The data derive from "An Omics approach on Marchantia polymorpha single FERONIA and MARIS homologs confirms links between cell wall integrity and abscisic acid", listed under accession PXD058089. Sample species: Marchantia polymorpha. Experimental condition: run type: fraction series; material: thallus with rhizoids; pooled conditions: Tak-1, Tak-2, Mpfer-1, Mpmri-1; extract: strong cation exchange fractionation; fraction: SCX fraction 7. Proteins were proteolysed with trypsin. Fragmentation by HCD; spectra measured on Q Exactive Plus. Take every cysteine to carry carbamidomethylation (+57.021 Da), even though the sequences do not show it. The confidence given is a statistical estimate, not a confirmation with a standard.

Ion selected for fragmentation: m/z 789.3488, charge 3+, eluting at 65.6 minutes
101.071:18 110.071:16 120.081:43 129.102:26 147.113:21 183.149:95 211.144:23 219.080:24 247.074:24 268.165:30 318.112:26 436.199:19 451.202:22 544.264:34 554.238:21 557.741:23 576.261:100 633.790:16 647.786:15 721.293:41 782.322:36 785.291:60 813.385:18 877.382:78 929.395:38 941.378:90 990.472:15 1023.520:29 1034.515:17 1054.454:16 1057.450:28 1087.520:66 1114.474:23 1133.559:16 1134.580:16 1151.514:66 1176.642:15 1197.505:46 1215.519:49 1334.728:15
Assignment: DMAVHGGNFQGTPIGVSM(ox)DNM(ox)R [99%]
Modifications: oxidation on M18 and oxidation on M21; Precursor error: -0.2 ppm; Intensity explained: 85%; Bonds covered: 12 of 21; Observed mass: 2365.025 Da; Order not shown by the fragments: D1-M2, V4-H5, G6-N8, G15-V16, S17-D19, N20-R22
Peaks accounted for:
101.071 18 immonium Q
110.071 16 immonium H
120.081 43 immonium F
129.102 26 unassigned
147.113 21 unassigned
183.149 95 internal-PI-28
211.144 23 internal-PI
219.080 24 a2
247.074 24 b2
268.165 30 internal-PIG
318.112 26 b3
436.199 19 y3
451.202 22 unassigned
544.264 34 y10-64(2+)
554.238 21 b5
557.741 23 b11(2+)
576.261 100 y10(2+)
633.790 16 unassigned
647.786 15 b13-18(2+)
721.293 41 y6-64
782.322 36 b8
785.291 60 y6
813.385 18 unassigned
877.382 78 y8-64
929.395 38 b9
941.378 90 y8
990.472 15 y9-64
1023.520 29 unassigned
1034.515 17 unassigned
1054.454 16 y9
1057.450 28 b10
1087.520 66 y10-64
1114.474 23 b11
1133.559 16 unassigned
1134.580 16 unassigned
1151.514 66 y10
1176.642 15 unassigned
1197.505 46 b12-18
1215.519 49 b12
1334.728 15 unassigned